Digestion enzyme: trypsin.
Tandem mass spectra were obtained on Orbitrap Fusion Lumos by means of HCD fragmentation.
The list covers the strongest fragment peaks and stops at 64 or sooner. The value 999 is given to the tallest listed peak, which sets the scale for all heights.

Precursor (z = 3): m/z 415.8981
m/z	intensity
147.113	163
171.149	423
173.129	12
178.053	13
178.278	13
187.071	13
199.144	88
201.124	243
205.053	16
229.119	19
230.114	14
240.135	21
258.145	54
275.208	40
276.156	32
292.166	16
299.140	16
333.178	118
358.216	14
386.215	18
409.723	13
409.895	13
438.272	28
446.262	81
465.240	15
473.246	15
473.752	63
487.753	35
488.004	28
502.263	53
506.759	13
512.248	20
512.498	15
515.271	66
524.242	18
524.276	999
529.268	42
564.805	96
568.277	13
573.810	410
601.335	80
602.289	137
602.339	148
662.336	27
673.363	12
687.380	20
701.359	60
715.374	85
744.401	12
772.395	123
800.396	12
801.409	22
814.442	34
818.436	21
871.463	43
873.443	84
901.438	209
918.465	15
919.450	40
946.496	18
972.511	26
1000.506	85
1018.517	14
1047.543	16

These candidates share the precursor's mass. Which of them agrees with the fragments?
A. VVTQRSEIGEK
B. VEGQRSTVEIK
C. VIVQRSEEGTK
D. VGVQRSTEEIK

It is A, VVTQRSEIGEK. Compare the matched b and y ions: 13 for A, 3 for B, 2 for C and 2 for D.

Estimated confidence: 99%
Explained peaks:
147.113  y1
171.149  a2
173.129  internal VT-CO
187.071  internal GE
199.144  b2
201.124  internal VT
230.114  internal TQ
258.145  y2-H2O
276.156  y2
333.178  y3
386.215  internal TQR
409.723  y7++
409.895  precursor-H2O+++
446.262  y4
465.240  y8-NH3++
473.246  internal TQRS
473.752  y8++
515.271  y9-H2O++
524.276  y9++
564.805  y10-H2O++
573.810  y10++
662.336  y6
801.409  y7-NH3
818.436  y7
946.496  y8
1047.543  y9